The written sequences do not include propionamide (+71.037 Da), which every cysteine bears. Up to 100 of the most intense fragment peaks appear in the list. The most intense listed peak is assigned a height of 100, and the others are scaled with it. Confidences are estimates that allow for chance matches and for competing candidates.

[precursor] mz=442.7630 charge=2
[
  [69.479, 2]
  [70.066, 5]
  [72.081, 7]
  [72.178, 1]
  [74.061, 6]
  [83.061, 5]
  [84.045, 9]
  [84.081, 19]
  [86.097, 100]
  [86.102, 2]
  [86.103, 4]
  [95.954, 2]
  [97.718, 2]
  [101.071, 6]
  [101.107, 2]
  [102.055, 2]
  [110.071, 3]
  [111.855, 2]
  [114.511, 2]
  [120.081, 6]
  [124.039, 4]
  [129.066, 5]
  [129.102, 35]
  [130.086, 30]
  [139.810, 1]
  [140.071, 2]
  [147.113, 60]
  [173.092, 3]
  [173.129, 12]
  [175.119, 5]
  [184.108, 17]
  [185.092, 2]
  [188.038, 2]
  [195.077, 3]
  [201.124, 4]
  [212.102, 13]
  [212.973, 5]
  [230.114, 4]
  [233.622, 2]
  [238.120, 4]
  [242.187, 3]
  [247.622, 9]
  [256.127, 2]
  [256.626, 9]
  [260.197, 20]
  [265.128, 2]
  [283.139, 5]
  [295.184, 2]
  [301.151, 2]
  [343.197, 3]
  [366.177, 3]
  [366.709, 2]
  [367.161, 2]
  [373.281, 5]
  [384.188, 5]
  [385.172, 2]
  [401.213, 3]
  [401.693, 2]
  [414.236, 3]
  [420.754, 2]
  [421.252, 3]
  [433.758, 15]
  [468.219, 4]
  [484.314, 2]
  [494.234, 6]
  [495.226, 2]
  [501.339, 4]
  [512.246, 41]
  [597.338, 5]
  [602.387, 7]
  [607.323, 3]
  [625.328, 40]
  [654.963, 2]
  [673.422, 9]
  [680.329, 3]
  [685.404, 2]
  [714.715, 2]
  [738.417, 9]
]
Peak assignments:
147.11 → y1
260.20 → y2
373.28 → y3
501.34 → y4
384.19 → b4
512.25 → b5
625.33 → b6
738.42 → b7
129.10 → y1-H2O
130.09 → y1-NH3
242.19 → y2-H2O
484.31 → y4-NH3
366.18 → b4-H2O
367.16 → b4-NH3
494.23 → b5-H2O
607.32 → b6-H2O
101.07 → a1
597.34 → a6
433.76 → prec-H2O++
185.09 → SP internal
238.12 → ASP-H2O internal
256.13 → ASP internal
70.07 → P immonium
84.05 → Q-NH3 immonium
84.08 → K-NH3 immonium
86.10 → L/I immonium
101.11 → K immonium
Candidates:
* QASPQLIK, probability 0.90
Modifications: none | Molecular formula: C39H69N11O12 | Calculated monoisotopic mass: 883.5127 Da | Error: -1.4 ppm | Matched intensity: 68% | Bonds covered: 4 of 7 | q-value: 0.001 | Organism: Bos taurus | Order not shown by the fragments: Q1-P4

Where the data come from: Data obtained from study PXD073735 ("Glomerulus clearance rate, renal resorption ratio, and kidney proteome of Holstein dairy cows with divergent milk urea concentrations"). The sample originates from Bos taurus. Sample conditions: strain: German Holstein; material: kidney cortex and medulla; medium: total mixed ration, 15% crude protein. Enzymatic digestion was performed using trypsin. MS used: Q Exactive HF.